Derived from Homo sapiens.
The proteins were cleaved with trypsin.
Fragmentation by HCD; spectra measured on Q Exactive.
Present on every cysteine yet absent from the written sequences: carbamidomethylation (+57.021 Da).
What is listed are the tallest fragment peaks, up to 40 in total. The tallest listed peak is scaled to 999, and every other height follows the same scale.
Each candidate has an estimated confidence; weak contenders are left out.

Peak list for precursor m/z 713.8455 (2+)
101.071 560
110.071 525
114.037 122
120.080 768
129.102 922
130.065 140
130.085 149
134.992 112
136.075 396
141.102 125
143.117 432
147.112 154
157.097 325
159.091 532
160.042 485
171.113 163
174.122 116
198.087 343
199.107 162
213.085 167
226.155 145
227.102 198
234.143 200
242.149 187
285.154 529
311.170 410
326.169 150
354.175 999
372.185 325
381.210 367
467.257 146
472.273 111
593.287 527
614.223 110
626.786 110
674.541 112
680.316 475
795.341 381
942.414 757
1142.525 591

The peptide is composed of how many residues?
The peptide is 12 residues long.

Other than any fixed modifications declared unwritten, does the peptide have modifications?
Yes. To report: carbamylation on the N-terminus.

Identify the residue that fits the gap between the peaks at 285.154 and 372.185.
Gap of 87.031 observed, consistent with residue mass 87.032 for serine (S).

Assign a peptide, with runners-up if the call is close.
[+43.0058]-LQSLFDSPDFSK
How sure: probable, 90%

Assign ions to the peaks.
y1 (147.112), y2 (234.143), y3 (381.210), y5 (593.287), y6 (680.316), y7 (795.341), y8 (942.414), y10 (1142.525), b1 (157.097), b2 (285.154), b3 (372.185), y1-NH3 (130.085), y11-H2O++ (626.786), b3-H2O (354.175), b4-H2O (467.257), a1 (129.102), internal PD (213.085), immonium Q (101.071), immonium F (120.080)

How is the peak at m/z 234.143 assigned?
The ion y2 gives the peak at m/z 234.143; it corresponds to the last 2 residues (SK), charge 1+.

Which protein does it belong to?
Pigment epithelium-derived factor (SERPINF1, P36955), residues 334 to 345.

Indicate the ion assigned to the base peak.
Ion: b3-H2O. m/z: 354.175. Corresponds to the first 3 residues (LQS), charge 1+ after loss of water.